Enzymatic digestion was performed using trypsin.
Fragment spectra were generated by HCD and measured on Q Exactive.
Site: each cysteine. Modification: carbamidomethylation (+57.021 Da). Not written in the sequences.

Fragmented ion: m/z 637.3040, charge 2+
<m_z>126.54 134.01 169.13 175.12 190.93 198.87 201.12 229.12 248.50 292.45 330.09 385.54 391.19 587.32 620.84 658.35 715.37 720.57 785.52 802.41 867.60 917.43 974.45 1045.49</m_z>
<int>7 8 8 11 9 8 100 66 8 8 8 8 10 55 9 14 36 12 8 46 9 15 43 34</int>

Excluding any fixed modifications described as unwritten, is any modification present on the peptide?
No, there is none to report.

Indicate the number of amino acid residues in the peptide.
Length: 13 residues.

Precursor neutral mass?
1272.593 Da, calculated as (m/z − 1.00728) × 2.

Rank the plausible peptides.
DLAGDSGAPVSER - 99%

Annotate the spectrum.
y1 (175.12); y3 (391.19); y5 (587.32); y6 (658.35); y7 (715.37); y8 (802.41); y9 (917.43); y10 (974.45); y11 (1045.49); b2 (229.12); a2 (201.12)